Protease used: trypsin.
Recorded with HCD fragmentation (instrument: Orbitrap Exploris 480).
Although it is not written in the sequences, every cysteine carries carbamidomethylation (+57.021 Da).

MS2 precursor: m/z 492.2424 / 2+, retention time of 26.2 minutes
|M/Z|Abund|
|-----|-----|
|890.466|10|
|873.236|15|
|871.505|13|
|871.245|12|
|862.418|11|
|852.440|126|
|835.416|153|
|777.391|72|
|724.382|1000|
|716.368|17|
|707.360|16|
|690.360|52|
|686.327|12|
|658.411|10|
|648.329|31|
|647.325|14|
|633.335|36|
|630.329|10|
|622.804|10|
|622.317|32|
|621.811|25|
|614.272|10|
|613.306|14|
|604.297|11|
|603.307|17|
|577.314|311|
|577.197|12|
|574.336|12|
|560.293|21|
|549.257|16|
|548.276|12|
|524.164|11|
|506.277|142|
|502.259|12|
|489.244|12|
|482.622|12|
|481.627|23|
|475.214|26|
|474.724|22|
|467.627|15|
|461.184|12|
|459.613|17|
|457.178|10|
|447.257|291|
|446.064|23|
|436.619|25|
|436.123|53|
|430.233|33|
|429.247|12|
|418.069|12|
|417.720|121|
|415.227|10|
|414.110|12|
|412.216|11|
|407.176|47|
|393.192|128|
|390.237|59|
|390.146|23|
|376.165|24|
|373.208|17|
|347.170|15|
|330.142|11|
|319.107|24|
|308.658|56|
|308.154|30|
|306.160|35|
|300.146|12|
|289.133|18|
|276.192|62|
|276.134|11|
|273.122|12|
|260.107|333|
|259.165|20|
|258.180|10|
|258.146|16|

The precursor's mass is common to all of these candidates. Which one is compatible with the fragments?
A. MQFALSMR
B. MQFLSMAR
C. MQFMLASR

MQFALSMR, candidate A.

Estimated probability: 99%
Assigned peaks:
- b_2, 260.11
- internal-QF, 276.13
- y_2-NH3, 289.13
- y_2, 306.16
- internal-QFA, 347.17
- y_3-NH3, 376.17
- b_3-NH3, 390.15
- y_3, 393.19
- b_3, 407.18
- y_7-H2O++, 417.72
- b_4-NH3, 461.18
- y_4, 506.28
- y_5-NH3, 560.29
- y_5, 577.31
- y_6-NH3, 707.36
- y_6, 724.38
- y_7-NH3, 835.42
- y_7, 852.44